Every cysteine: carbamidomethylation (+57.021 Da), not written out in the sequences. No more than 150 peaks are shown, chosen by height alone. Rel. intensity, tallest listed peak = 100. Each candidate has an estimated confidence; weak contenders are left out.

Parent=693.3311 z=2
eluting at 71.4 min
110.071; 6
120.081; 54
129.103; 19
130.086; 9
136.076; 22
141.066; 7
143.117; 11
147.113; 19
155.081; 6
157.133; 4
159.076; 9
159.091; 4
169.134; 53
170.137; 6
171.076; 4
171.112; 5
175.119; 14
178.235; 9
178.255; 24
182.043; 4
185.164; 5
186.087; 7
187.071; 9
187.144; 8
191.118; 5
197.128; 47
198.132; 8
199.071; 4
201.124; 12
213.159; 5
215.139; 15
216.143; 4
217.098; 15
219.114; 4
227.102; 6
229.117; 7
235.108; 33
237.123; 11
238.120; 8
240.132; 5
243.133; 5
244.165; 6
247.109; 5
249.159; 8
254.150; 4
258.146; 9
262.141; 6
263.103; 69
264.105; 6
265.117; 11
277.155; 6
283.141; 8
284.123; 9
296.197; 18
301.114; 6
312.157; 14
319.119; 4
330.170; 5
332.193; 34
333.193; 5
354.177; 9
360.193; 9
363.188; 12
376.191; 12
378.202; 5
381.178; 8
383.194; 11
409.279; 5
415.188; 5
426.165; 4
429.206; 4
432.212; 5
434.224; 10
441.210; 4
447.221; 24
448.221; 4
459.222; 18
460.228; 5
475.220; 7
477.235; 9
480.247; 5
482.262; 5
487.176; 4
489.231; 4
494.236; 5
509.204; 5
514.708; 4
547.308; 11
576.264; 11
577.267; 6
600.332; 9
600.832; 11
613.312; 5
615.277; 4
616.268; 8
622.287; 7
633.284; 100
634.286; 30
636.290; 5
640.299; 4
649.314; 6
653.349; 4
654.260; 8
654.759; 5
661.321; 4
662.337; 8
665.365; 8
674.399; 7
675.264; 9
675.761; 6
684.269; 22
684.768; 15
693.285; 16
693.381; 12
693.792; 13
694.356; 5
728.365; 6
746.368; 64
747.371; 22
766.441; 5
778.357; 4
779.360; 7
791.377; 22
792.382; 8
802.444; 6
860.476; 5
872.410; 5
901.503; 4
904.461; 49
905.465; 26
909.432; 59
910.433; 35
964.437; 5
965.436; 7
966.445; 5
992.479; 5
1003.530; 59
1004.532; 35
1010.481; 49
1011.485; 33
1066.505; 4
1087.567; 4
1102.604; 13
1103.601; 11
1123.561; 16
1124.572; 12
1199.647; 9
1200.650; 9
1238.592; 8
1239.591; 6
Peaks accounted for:
147.113: y1
332.193: y3
447.221: y4
576.264: y5
633.284: y6
746.368: y7
909.432: y8
1010.481: y9
1123.561: y10
1238.592: y11
263.103: b2
376.191: b3
477.235: b4
640.299: b5
129.103: y1-H2O
130.086: y1-NH3
258.146: y2-NH3
429.206: y4-H2O
615.277: y6-H2O
728.365: y7-H2O
992.479: y9-H2O
459.222: b4-H2O
622.287: b5-H2O
235.108: a2
143.117: IG-CO internal
171.112: IG internal
186.087: GQ internal
187.144: LT-CO internal
197.128: LT-H2O internal
201.124: DL-CO internal
215.139: LT internal
229.117: DL internal
237.123: TY-CO internal
247.109: TY-H2O internal
249.159: YI-CO internal
265.117: TY internal
277.155: YI internal
301.114: DGQ internal
360.193: LTY-H2O internal
378.202: LTY internal
120.081: imm F
136.076: imm Y
198.132: LT-H2O internal isotope
216.143: LT internal isotope
264.105: b2 isotope
333.193: y3 isotope
448.221: y4 isotope
460.228: b4-H2O isotope
577.267: y5 isotope
634.286: y6 isotope
747.371: y7 isotope
910.433: y8 isotope
1011.485: y9 isotope
1124.572: y10 isotope
1239.591: y11 isotope
Proposed peptides: {"FDLTYIGEDGQK": "99%"}
Modifications: none | Elemental formula: C62H92N14O22 | Monoisotopic mass: 1384.6511 Da | Error: -2.5 ppm | Share of listed intensity explained: 53% | Bonds covered: 10 of 11 | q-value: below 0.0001 | Precursor neutral mass: 1384.648 Da
Probable second peptide in the scan: GEPVVLEDLATDK (2+), giving b2 187.071, y2 262.141, b3 284.123, y3 363.188, b4 383.194, y4 434.224, b5 482.262, y5 547.308, y6 662.337, y7 791.377, y8 904.461, y9 1003.530, y10 1102.604, y11 1199.647

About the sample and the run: The analysed material came from Moorella thermoacetica ATCC 39073. The sample: strain: ATCC 39073. Proteins were cut into peptides with trypsin. How were the spectra acquired? On Orbitrap Fusion Lumos, using HCD.